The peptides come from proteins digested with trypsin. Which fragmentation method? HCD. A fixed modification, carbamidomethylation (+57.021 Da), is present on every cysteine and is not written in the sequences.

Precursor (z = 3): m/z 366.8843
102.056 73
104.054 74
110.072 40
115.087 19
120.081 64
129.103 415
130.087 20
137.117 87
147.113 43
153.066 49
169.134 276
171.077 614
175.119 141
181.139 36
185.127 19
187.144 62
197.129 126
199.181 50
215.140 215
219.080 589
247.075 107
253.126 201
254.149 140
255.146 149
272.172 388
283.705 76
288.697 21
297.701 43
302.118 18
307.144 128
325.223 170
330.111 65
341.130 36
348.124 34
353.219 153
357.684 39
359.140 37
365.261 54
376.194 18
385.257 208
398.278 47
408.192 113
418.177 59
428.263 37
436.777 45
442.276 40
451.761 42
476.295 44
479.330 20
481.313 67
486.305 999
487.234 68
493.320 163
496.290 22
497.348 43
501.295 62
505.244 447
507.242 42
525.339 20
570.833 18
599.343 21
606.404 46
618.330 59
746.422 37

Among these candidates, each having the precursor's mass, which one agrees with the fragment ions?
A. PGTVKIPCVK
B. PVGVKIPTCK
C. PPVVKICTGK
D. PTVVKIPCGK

PVGVKIPTCK, choice B.

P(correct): 99%
Fragment matches: 147.113 y1, 307.144 y2, 408.192 y3, 505.244 y4, 253.126 y4++, 618.330 y5, 746.422 y6, 451.761 y8++, 501.295 y9++, 197.129 b2, 254.149 b3, 353.219 b4, 481.313 b5, 297.701 b6++, 129.103 y1-H2O, 130.087 y1-NH3, 487.234 y4-H2O, 288.697 b6-H2O++, 169.134 a2, 325.223 a4, 341.130 internal-PTC-H2O, 359.140 internal-PTC, 398.278 internal-GVKI